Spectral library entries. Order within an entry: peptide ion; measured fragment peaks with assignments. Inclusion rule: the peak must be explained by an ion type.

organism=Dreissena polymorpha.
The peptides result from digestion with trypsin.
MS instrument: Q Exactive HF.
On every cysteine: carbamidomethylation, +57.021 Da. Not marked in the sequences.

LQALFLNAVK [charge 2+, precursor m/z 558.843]
84.045 140 immonium Q-NH3
84.081 111 immonium K-NH3
86.097 999 immonium L/I
101.072 87 immonium Q
120.081 465 immonium F
129.102 197 y1-H2O
130.086 74 y1-NH3
147.113 96 y1
225.124 149 b2-NH3
233.165 28 int. LF-CO
242.150 308 b2
261.160 28 int. LF
285.157 34 int. NAV
299.173 33 int. LNA
313.188 128 b3
317.217 36 y3
332.198 83 int. ALF
431.262 90 y4
446.240 65 int. FLNA
544.344 93 y5
691.418 115 y6
804.492 80 y7
875.536 213 y8
986.577 27 y9-NH3
Posterior probability: 0.99